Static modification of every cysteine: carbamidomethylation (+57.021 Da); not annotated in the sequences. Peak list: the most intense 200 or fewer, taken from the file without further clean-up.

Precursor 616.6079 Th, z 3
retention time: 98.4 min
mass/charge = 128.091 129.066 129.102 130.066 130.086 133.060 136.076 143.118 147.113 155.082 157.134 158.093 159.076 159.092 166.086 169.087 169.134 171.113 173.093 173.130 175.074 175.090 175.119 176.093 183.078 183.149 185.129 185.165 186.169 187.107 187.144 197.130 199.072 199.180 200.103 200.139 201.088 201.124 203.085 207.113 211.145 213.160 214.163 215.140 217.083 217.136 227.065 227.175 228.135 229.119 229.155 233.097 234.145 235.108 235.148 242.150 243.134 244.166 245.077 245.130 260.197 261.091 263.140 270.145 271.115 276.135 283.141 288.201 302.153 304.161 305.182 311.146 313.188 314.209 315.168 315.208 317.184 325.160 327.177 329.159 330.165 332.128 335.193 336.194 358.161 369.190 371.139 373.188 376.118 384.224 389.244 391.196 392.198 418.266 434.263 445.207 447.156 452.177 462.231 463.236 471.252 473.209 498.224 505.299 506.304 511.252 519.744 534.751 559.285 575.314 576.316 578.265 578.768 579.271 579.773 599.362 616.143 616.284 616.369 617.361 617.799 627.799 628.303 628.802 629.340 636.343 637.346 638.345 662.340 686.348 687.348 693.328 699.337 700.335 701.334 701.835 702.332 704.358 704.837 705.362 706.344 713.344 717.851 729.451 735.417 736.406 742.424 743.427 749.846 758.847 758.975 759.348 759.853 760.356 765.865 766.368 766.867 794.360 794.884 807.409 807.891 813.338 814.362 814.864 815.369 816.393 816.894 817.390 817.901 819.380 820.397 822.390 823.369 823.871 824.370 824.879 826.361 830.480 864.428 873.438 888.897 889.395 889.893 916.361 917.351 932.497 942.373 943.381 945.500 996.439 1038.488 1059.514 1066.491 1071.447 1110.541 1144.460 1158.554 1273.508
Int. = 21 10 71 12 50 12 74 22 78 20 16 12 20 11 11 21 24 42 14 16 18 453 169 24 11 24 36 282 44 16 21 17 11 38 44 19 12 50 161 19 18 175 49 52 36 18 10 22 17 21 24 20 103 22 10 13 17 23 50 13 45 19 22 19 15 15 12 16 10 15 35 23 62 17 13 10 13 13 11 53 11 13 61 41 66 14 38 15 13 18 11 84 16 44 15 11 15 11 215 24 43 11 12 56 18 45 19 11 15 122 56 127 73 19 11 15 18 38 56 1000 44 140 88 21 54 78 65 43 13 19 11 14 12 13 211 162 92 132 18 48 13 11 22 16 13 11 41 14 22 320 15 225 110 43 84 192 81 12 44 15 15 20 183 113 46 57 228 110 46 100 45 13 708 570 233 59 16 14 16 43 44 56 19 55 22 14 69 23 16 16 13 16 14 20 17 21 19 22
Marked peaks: none made
Proposed peptide: unassigned

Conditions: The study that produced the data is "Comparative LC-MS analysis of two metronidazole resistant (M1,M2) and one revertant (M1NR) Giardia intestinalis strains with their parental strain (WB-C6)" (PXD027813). This one is from Giardia lamblia ATCC 50803. Proteomic comparison of two UV-mutagenesis-derived, in vitro selected metronidazole-resistant Giardia intestinalis lines (M1, M2) and a spontaneous sensitive revertant (M1NR) with their parental line WB-C6, to find changes underlying metronidazole resistance. Four replicates per line were grown without metronidazole; M1 was also grown with 20 µM metronidazole. Proteolytic enzyme: trypsin. Acquisition: HCD on Q Exactive Plus.